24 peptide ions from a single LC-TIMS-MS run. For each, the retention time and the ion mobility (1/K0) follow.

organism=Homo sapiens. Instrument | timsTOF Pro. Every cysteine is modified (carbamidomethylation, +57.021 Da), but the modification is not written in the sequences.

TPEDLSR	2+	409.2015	17.1	0.773
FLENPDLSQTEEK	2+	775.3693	45.5	1.027
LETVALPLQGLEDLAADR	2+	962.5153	97.7	1.150
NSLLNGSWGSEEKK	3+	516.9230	39.2	0.835
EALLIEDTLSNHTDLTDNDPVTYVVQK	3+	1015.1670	83.9	1.062
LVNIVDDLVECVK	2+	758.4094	86.3	1.032
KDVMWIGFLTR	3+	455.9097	74.6	0.765
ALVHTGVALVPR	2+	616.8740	43.3	0.959
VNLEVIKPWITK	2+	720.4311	67.1	1.058
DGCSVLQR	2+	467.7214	30.1	0.810
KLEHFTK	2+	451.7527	0.6	0.792
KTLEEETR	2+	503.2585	3.5	0.839
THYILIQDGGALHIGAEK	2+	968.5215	54.6	1.202
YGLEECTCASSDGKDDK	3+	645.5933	27.8	0.910
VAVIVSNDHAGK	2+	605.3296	22.9	0.930
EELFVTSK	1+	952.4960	38.2	1.145
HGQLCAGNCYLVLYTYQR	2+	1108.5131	61.0	1.237
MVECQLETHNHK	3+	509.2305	17.2	0.774
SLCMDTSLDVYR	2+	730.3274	59.8	1.010
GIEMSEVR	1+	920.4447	32.2	1.067
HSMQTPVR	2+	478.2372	12.5	0.817
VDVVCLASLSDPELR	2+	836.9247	78.4	1.081
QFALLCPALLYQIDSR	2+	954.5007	98.5	1.154
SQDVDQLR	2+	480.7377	22.4	0.826